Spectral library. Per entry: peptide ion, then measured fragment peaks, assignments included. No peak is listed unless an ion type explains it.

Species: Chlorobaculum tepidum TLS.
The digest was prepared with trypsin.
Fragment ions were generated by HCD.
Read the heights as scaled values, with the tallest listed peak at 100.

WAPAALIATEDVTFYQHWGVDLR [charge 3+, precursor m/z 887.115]
185.128 12 int AL
199.180 11 int LI-CO
201.123 7 int VT
227.175 6 int LI
230.128 22 a2
231.097 6 int TE
240.134 100 int APA
256.166 8 int AAL
258.123 13 b2
271.176 5 y2-NH3
288.203 99 y2
298.213 6 int ALI
311.171 11 int APAA
346.125 11 int TED
353.218 50 int PAAL
403.229 11 y3
417.162 9 int ATED
466.302 12 int PAALI
497.249 6 b5
537.340 5 int PAALIA
559.320 37 y5
711.348 6 y11 2+
745.399 43 y6
818.398 7 y13 2+
882.457 48 y7
882.918 5 y14 2+
933.443 5 y15 2+
933.942 11 y15 2+ isotope
968.958 14 y16 2+
993.490 8 y8-NH3
1010.518 24 y8
1173.579 39 y9
1320.648 30 y10
1421.693 37 y11
1520.759 10 y12
1635.785 10 y13
1764.833 12 y14
1865.880 7 y15
1936.918 11 y16
Conf.: secure, 99%

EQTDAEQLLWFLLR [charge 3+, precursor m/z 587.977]
230.114 11 a2
240.096 9 b2-H2O
288.203 15 y2
401.285 12 y3
424.256 25 y6 2+
545.221 16 b5
548.356 38 y4
734.434 100 y5
802.318 14 b7
847.520 43 y6
Conf.: secure, 99%

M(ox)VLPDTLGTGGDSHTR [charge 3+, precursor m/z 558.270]
183.113 10 b2-CH4SO
183.149 6 int LP-CO
185.092 9 int PD-CO
211.144 7 int LP
213.087 25 int PD
219.116 69 a2
247.111 43 b2
276.167 14 y2
296.124 14 int PDT-H2O
296.197 23 b3-CH4SO
314.135 37 int PDT
356.167 5 y7-H2O 2+
360.196 50 b3
365.168 9 y7 2+
415.692 7 y8 2+
427.219 8 int LPDT
435.195 10 y9-H2O 2+
444.203 7 y9 2+
500.258 23 y4
542.267 6 y11-H2O 2+
648.303 12 y13-H2O 2+
657.309 11 y13 2+
657.810 16 y13 2+ isotope
672.307 13 y6
673.318 13 b6
713.852 7 y14 2+
729.328 49 y7
830.377 31 y8
869.387 24 y9-H2O
887.397 100 y9
982.467 5 y10-H2O
1000.479 9 y10
1101.527 14 y11
1216.557 10 y12
Conf.: secure, 99%

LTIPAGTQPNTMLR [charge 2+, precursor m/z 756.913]
183.149 1 int IP-CO
187.144 7 a2
197.128 14 b2-H2O
211.144 3 int IP
212.102 2 int PN
215.139 15 b2
226.118 8 int QP
282.180 2 int IPA
288.204 3 y2
309.155 5 int TQP-H2O
310.213 8 b3-H2O
313.152 1 int PNT
327.166 6 int TQP
444.190 2 int PNTM
455.225 6 int PAGTQ
520.291 4 y4
584.301 9 y11-H2O 2+
584.792 1 y11-NH3 2+
593.306 27 y11 2+
634.335 2 y5
649.847 2 y12 2+
714.361 4 y6-NH3
731.387 68 y6
842.418 5 y7-NH3
859.445 17 y7
960.492 11 y8
999.503 3 y9-H2O
1000.486 3 y9-NH3
1017.514 40 y9
1070.538 3 y10-H2O
1071.517 3 y10-NH3
1088.552 37 y10
1167.590 4 y11-H2O
1168.584 5 y11-NH3
1185.604 100 y11
1298.684 2 y12
Conf.: secure, 99%

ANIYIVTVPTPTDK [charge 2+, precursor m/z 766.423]
183.113 7 int VT-H2O
186.087 86 b2
199.107 8 int PT
200.139 8 int NI-CO
201.123 6 int VT
228.134 6 int NI
249.159 18 int IY-CO
262.140 8 y2
271.176 14 a3
277.155 20 int IY
299.171 55 b3
314.134 11 int PTD
391.197 5 int NIY
434.240 8 a4
442.229 14 y4-H2O
445.210 6 b4-NH3
460.240 78 y4
462.235 18 b4
512.236 12 int PTPTD
561.289 5 y5
575.319 8 b5
640.330 19 y6-H2O
658.341 100 y6
757.410 19 y7
858.456 29 y8
957.523 46 y9
1070.607 27 y10
1233.673 22 y11
Conf.: secure, 99%